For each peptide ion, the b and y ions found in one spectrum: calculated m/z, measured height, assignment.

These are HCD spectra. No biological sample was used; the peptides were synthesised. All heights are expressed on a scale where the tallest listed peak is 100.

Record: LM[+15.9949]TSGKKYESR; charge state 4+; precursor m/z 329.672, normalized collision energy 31
'477.754': 100 <y(8)^2>,
'554.257': 83 <y(4)>,
'262.151': 63 <y(2)>,
'391.194': 59 <y(3)>,
'682.352': 48 <y(5)>,
'434.238': 43 <y(7)^2>,
'175.119': 33 <y(1)>,
'405.727': 28 <y(6)^2>,
'528.278': 22 <y(9)^2>,
'341.680': 15 <y(5)^2>,
'352.521': 11 <y(9)^3>,
'277.632': 9 <y(4)^2>

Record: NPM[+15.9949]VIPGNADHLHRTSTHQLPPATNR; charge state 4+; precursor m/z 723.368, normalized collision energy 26
'774.060': 100 <y(21)^3>,
'655.352': 65 <y(6)>,
'328.180': 31 <y(6)^2>,
'811.755': 27 <y(22)^3>,
'212.103': 14 <b(2)>,
'708.345': 12 <b(19)^3>,
'622.666': 12 <y(16)^3>,
'458.207': 11 <b(4)>,
'571.291': 10 <b(5)>,
'893.789': 9 <y(24)^3>,
'175.119': 8 <y(1)>,
'834.420': 8 <b(23)^3>,
'558.299': 8 <y(5)>,
'359.138': 7 <b(3)>,
'844.777': 7 <y(23)^3>,
'1160.586': 6 <y(21)^2>,
'746.039': 6 <b(20)^3>,
'1118.556': 4 <b(20)^2>

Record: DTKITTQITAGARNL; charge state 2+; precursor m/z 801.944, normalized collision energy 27
'1145.627': 100 <y(11)>,
'458.261': 60 <b(4)>,
'744.431': 49 <y(14)^2>,
'702.389': 45 <y(7)>,
'1044.580': 41 <y(10)>,
'815.473': 35 <y(8)>,
'1258.711': 34 <y(12)>,
'693.907': 32 <y(13)^2>,
'943.532': 32 <y(9)>,
'345.177': 25 <b(3)>,
'530.305': 18 <y(5)>,
'601.342': 18 <y(6)>,
'559.309': 16 <b(5)>,
'736.397': 11 <b(14)^2>,
'402.246': 9 <y(3)>,
'679.375': 9 <b(13)^2>,
'901.499': 9 <b(8)>,
'788.415': 8 <b(7)>,
'660.356': 6 <b(6)>,
'1002.547': 5 <b(9)>,
'217.082': 4 <b(2)>,
'1073.584': 3 <b(10)>,
'132.102': 2 <y(1)>,
'1130.605': 2 <b(11)>,
'473.283': 2 <y(4)>

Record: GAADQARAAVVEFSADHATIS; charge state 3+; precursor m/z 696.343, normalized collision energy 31
'911.469': 100 <b(10)>,
'934.948': 85 <b(19)^2>,
'812.401': 59 <b(9)>,
'106.050': 51 <y(1)>,
'219.134': 48 <y(2)>,
'884.424': 45 <b(18)^2>,
'456.238': 45 <b(10)^2>,
'406.704': 41 <b(9)^2>,
'1010.538': 30 <b(11)>,
'848.906': 27 <b(17)^2>,
'1139.580': 26 <b(12)>,
'948.442': 26 <y(9)>,
'801.374': 25 <y(8)>,
'110.071': 24 <H immonium>,
'129.066': 17 <b(2)>,
'1077.485': 17 <y(10)>,
'371.186': 16 <b(8)^2>,
'505.773': 15 <b(11)^2>,
'714.342': 13 <y(7)>,
'570.294': 12 <b(12)^2>,
'741.364': 11 <b(8)>,
'315.130': 9 <b(4)>,
'200.103': 9 <b(3)>,
'1176.553': 8 <y(11)>,
'528.278': 8 <y(5)>,
'670.327': 8 <b(7)>,
'1559.745': 7 <b(16)>,
'991.490': 6 <b(20)^2>,
'643.305': 6 <y(6)>,
'944.463': 5 <y(18)^2>,
'1286.649': 4 <b(13)>,
'335.667': 3 <b(7)^2>,
'979.982': 3 <y(19)^2>,
'443.188': 3 <b(5)>,
'474.725': 3 <y(9)^2>,
'1444.718': 2 <b(15)>,
'787.402': 2 <y(15)^2>,
'514.226': 2 <b(6)>,
'539.246': 1 <y(10)^2>